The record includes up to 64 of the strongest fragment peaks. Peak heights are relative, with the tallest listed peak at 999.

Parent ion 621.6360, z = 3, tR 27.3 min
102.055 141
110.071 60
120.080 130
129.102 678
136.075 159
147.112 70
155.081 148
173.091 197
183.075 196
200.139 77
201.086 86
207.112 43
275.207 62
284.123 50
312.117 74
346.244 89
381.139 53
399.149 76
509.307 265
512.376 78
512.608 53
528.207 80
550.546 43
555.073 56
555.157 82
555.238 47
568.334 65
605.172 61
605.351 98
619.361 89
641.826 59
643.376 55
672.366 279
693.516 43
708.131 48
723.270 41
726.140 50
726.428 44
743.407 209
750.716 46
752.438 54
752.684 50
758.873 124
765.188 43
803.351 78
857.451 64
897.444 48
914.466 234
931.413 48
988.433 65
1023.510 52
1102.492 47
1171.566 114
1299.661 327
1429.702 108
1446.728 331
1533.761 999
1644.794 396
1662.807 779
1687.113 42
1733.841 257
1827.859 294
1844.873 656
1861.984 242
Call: EAESFKEQGNAYYAKK [99%]
Theoretical neutral mass: 1861.8846 Da; Mass error: +0.8 ppm; Bonds covered: 14 of 15; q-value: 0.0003; Source protein: DnaJ homolog subfamily C member 7 (DNAJC7, F1N7H0); Observed mass: 1861.886 Da; Order taken from the database: E7-Q8
Fragment assignments: 102.06: a1, 120.08: immonium F, 129.10: y1-H2O, 136.08: immonium Y, 147.11: y1, 173.09: a2, 183.08: b2-H2O, 200.14: internal-AK, 201.09: b2, 275.21: y2, 312.12: b3-H2O, 346.24: y3, 399.15: b4-H2O, 509.31: y4, 641.83: y11-NH3 2+, 672.37: y5, 743.41: y6, 758.87: y13-NH3 2+, 803.35: b7-H2O, 857.45: y7, 897.44: y8-NH3, 914.47: y8, 931.41: b8-H2O, 988.43: b9-H2O, 1171.57: y10, 1299.66: y11, 1429.70: y12-NH3, 1446.73: y12, 1533.76: y13, 1644.79: y14-H2O, 1662.81: y14, 1733.84: y15

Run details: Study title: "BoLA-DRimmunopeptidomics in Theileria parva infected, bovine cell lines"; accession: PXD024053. Sample origin: Bos taurus. No protease step here; the peptides were measured undigested.